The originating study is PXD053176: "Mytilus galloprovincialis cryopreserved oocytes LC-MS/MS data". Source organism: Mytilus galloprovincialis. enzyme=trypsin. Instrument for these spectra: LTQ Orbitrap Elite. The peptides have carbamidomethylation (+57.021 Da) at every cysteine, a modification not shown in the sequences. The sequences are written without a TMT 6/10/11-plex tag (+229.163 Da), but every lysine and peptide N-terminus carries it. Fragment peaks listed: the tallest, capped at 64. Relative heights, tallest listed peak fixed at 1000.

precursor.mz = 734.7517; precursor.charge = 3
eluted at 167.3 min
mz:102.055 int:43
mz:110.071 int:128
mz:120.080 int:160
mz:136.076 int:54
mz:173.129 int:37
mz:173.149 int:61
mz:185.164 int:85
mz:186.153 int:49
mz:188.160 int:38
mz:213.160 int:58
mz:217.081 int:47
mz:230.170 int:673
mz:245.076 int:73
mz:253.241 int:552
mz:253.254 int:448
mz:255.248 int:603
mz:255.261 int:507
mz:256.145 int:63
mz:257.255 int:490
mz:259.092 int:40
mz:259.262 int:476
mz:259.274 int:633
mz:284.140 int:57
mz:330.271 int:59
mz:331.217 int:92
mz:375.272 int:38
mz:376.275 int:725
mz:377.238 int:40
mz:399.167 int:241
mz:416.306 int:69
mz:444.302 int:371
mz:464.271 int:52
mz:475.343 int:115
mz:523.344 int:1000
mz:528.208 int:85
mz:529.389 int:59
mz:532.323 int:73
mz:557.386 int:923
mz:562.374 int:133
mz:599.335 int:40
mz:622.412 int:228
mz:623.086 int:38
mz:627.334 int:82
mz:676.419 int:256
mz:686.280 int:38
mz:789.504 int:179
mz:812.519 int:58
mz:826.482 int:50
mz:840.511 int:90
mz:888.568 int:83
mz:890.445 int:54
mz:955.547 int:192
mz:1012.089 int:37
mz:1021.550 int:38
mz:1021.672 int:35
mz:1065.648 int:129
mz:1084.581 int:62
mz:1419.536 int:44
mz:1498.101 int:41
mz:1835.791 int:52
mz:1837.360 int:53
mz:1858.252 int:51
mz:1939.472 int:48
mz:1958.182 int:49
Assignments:
376.275: y1 +K
475.343: y2 +V
562.374: y3 +S
676.419: y4 +N
789.504: y5 +I
888.568: y6 +V
331.217: b1 +T
444.302: b2 +I
557.386: b3 +L
840.511: b5 +PW
955.547: b6 +D
1084.581: b7 +E
416.306: a2
529.389: a3
812.519: a5
399.167: int(PWD)
528.208: int(PWDE)
102.055: immonium E
230.170: tag ion
Shortlist: {"TILPWDEETVINSVK": 0.99}
Theoretical neutral mass: 2201.2349 Da | Precursor error: -0.8 ppm | Cleavages seen: 12 of 14 | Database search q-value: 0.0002 | Protein match: 2-oxoisovalerate dehydrogenase E1 component beta subunit (MGAL_10B068134, A0A8B6CTD7) | Protein positions: 817-831 | Observed mass: 2201.233 Da | Order taken from the database: P4-W5, E8-T9